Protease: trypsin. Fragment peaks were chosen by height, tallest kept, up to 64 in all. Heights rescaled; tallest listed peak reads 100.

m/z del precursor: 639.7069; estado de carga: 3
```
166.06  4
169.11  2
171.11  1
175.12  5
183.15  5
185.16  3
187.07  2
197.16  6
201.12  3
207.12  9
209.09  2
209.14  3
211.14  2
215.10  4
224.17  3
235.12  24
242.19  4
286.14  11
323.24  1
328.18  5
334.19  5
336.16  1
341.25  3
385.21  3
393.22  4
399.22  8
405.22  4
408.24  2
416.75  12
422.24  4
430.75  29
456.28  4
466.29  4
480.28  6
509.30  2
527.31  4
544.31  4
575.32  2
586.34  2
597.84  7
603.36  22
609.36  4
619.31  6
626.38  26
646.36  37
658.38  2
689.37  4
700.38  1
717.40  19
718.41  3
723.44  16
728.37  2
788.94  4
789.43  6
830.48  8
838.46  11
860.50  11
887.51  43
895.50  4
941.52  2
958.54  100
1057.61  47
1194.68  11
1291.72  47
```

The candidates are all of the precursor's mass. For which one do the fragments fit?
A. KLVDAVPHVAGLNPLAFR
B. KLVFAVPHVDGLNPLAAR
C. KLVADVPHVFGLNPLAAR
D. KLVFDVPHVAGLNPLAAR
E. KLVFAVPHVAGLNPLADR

A
b and y ions matched to peaks: 24 for A, 5 for B, 17 for C, 6 for D and 5 for E.

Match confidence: 0.99
Interpreted peaks:
175.12  y1+ +R
393.22  y3+ +AF
603.36  y5+ +PL
717.40  y6+ +N
830.48  y7+ +L
887.51  y8+ +G
958.54  y9+ +A
1057.61  y10+ +V
1194.68  y11+ +H
597.84  y11++
1291.72  y12+ +P
646.36  y12++
788.94  y15++ +DAV
838.46  y16++ +V
242.19  b2+ +KL
341.25  b3+ +V
456.28  b4+ +D
527.31  b5+ +A
626.38  b6+ +V
723.44  b7+ +P
860.50  b8+ +H
430.75  b8++
480.28  b9++ +V
544.31  b11++ +AG
941.52  y9-NH3+
224.17  b2-H2O+
323.24  b3-H2O+
509.30  b5-H2O+
609.36  b6-NH3+
422.24  b8-NH3++
171.11  internal AV
183.15  internal PL-CO
187.07  internal DA
207.12  internal PH-CO
211.14  internal PL
215.10  internal VD
235.12  internal PH
286.14  internal VDA
328.18  internal LVD
334.19  internal VPH
385.21  internal VDAV
399.22  internal LVDA
405.22  internal AVPH
575.32  internal PHVAGL